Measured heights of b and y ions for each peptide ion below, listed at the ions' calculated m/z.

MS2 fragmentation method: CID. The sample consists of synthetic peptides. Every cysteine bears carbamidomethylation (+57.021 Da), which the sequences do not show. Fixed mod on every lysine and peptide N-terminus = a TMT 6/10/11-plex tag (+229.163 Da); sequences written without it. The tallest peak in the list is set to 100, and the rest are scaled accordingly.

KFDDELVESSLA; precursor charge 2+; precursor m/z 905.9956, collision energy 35
587.428  5 b1
603.842  37 b6^2
605.314  7 y6
653.376  58 b7^2
718.398  100 y7
734.497  2 b2
761.414  65 b9^2
804.930  65 b10^2
847.441  14 y8
849.523  21 b3
861.472  49 b11^2
964.550  16 b4
1093.593  5 b5
1206.677  9 b6
1305.745  14 b7
1434.788  5 b8

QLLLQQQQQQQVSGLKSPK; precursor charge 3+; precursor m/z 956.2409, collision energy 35
280.684  2 y3^2
358.229  47 b1
376.276  42 y1
459.313  17 y4^2
471.313  70 b2
473.328  83 y2
515.855  8 y5^2
544.366  37 y6^2
560.361  48 y3
584.397  100 b3
587.882  60 y7^2
637.416  42 y8^2
697.481  97 b4
701.445  30 y9^2
765.474  27 y10^2
825.540  80 b5
829.504  33 y11^2
893.533  35 y12^2
917.618  60 y4
1021.592  50 y14^2
1030.703  13 y5
1081.657  45 b7
1085.621  67 y15^2
1087.724  40 y6
1142.163  53 y16^2
1154.181  100 b16^2
1174.756  82 y7
1197.697  75 b17^2
1198.705  72 y17^2
1209.715  35 b8
1246.224  15 b18^2
1255.247  42 y18^2
1273.824  40 y8
1337.774  32 b9
1401.883  18 y9
1465.832  15 b10
1529.942  13 y10
1593.891  13 b11
1692.959  13 b12
1779.991  10 b13
1786.059  3 y12
1837.013  3 b14
1950.097  3 b15

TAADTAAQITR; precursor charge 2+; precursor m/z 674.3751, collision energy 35
276.167  1 y2
330.195  1 y6^2
331.218  11 b1
389.251  2 y3
402.255  10 b2
473.292  8 b3
517.309  2 y4
588.319  78 b4
659.383  4 y6
689.367  5 b5
760.404  100 b6
831.441  11 b7
875.458  10 y8
946.495  15 y9
959.500  20 b8
1017.532  22 y10
1072.584  6 b9
1173.631  8 b10

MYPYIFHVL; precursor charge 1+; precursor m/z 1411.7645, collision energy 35
524.274  8 b2
621.327  2 b3
784.390  17 b4
888.498  12 y7
897.474  42 b5
1044.543  48 b6
1051.561  7 y8
1181.602  74 b7
1280.670  100 b8

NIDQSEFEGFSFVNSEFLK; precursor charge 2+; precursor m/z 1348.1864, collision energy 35
376.276  4 y1
457.297  12 b2
489.360  13 y2
572.324  99 b3
636.428  37 y3
700.383  29 b4
765.471  8 y4
787.415  19 b5
816.927  1 y12^2
852.503  34 y5
916.457  57 b6
966.546  61 y6
1062.528  1 y16^2
1063.526  41 b7
1065.614  38 y7
1176.583  3 y18^2
1192.568  100 b8
1212.683  43 y8
1249.590  35 b9
1299.715  87 y9
1396.658  37 b10
1446.783  20 y10
1483.690  21 b11
1503.804  96 y11
1630.759  13 b12
1632.847  34 y12
1729.827  32 b13
1779.916  46 y13
1843.870  15 b14
1908.958  15 y14
1930.902  4 b15
1995.990  16 y15

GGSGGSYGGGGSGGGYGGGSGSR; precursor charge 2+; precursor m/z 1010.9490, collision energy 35
287.192  4 b1
319.172  3 y3
344.213  7 b2
406.204  1 y4
431.245  33 b3
463.226  7 y5
488.267  21 b4
520.247  11 y6
545.288  20 b5
577.269  21 y7
585.250  3 y15^2
613.761  10 y16^2
632.320  59 b6
695.293  3 y17^2
738.809  1 y18^2
740.332  16 y8
767.319  34 y19^2
795.383  64 b7
795.830  21 y20^2
797.354  29 y9
839.346  4 y21^2
852.405  49 b8
854.375  19 y10
867.857  11 y22^2
909.426  37 b9
911.397  41 y11
966.448  100 b10
998.429  11 y12
1023.469  13 b11
1055.450  36 y13
1110.501  59 b12
1112.472  31 y14
1167.523  17 b13
1169.493  36 y15
1224.544  17 b14
1226.515  99 y16
1281.566  27 b15
1389.578  36 y17
1444.629  43 b16
1476.610  23 y18
1501.651  27 b17
1533.631  19 y19
1558.672  17 b18
1590.653  27 y20
1615.693  10 b19
1677.685  6 y21
1702.725  6 b20
1734.706  20 y22
1759.747  1 b21
1846.779  19 b22

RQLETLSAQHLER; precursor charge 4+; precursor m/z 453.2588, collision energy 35
175.119  15 y1
185.440  3 y4^3
193.639  3 b1^2
251.805  2 y6^3
257.669  3 b2^2
277.656  31 y4^2
280.816  2 y7^3
304.162  19 y2
314.211  3 b3^2
341.685  3 y5^2
352.193  2 y9^3
377.204  9 y6^2
378.732  9 b4^2
386.271  4 b1
395.207  4 y10^3
417.246  59 y3
420.720  18 y7^2
429.256  19 b5^2
432.902  13 y11^3
465.263  19 b10^3
475.588  11 y12^3
477.262  8 y8^2
485.798  18 b6^2
502.958  12 b11^3
514.330  21 b2
527.786  15 y9^2
529.314  42 b7^2
545.972  22 b12^3
554.305  53 y4
564.832  56 b8^2
592.307  4 y10^2
627.414  5 b3
628.862  100 b9^2
682.363  4 y5
697.391  6 b10^2
753.400  1 y6
840.432  2 y7
1128.657  2 b8